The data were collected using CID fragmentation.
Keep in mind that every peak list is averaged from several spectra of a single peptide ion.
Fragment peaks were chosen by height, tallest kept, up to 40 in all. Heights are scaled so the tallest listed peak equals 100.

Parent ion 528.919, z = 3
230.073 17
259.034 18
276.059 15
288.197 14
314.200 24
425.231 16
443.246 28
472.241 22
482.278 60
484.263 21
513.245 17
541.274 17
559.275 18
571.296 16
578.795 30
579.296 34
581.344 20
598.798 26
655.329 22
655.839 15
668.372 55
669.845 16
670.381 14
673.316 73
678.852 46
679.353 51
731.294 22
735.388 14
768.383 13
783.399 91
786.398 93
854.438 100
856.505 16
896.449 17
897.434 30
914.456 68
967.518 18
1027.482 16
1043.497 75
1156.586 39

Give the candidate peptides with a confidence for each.
DC[Carbamidomethyl]LDNLADSVGHLR [high]

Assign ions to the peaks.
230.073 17 none
259.034 18 none
276.059 15 b2
288.197 14 y2
314.200 24 none
425.231 16 none
443.246 28 none
472.241 22 none
482.278 60 y4
484.263 21 y9²⁺
513.245 17 none
541.274 17 y10²⁺
559.275 18 none
571.296 16 none
578.795 30 none
579.296 34 none
581.344 20 y5
598.798 26 y11²⁺
655.329 22 y12²⁺
655.839 15 y12²⁺+i
668.372 55 y6
669.845 16 none
670.381 14 none
673.316 73 none
678.852 46 none
679.353 51 none
731.294 22 b6
735.388 14 none
768.383 13 none
783.399 91 y7
786.398 93 none
854.438 100 y8
856.505 16 none
896.449 17 none
897.434 30 none
914.456 68 none
967.518 18 y9
1027.482 16 none
1043.497 75 none
1156.586 39 none

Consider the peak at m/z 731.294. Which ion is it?
Peak at m/z 731.294, assigned b6: the first 6 residues (DCLDNL), charge 1+.

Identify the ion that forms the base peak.
The annotation at m/z 854.438 is y8, which stands for the last 8 residues (ADSVGHLR), charge 1+.